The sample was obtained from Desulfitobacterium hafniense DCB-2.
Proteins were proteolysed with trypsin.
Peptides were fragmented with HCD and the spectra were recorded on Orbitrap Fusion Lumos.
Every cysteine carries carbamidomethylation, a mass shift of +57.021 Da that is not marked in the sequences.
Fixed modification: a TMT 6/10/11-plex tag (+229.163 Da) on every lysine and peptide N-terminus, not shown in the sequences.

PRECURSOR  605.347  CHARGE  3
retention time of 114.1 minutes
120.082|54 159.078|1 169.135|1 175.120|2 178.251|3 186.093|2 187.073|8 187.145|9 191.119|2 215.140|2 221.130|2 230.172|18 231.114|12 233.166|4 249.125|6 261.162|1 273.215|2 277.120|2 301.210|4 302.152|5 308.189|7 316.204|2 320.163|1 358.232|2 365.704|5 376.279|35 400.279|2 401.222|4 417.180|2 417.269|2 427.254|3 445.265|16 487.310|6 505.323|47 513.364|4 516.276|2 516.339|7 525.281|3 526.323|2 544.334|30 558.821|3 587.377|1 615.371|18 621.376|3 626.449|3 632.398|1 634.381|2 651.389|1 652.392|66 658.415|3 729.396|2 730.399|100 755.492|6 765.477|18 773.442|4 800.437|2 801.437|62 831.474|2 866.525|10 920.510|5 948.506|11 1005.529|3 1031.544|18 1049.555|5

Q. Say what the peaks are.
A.
y1	376.279
y2	505.323
y3	652.392
y4	765.477
y5	866.525
b1	301.210
b2	358.232
b3	445.265
b4	544.334
b5	615.371
b6	730.399
b7	801.437
b8	948.506
b9	1049.555
y2-H2O	487.310
y3-H2O	634.381
b3-H2O	427.254
b4-H2O	526.323
b9-H2O	1031.544
a1	273.215
a3	417.269
a4	516.339
a5	587.377
a7	773.442
a8	920.510
internal-AD-CO	159.078
internal-AD	187.073
internal-TL-CO	187.145
internal-TL	215.140
internal-FT-CO	221.130
internal-FT-H2O	231.114
internal-LF-CO	233.166
internal-FT	249.125
internal-LF	261.162
internal-FE	277.120
internal-AFT-H2O	302.152
internal-AFT	320.163
Imm-F	120.082
whole tag	230.172

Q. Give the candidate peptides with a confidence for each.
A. AGSVADAFTLFEK [99%]

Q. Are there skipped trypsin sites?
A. It has none.

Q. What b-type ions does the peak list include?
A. b1, b2, b3, b4, b5, b6, b7, b8 and b9.

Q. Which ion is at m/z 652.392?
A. m/z 652.392 is y3: the last 3 residues (FEK), charge 1+.

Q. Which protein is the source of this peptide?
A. ATP-dependent protease subunit HslV (hslV, B8FRG9), residues 52 to 64.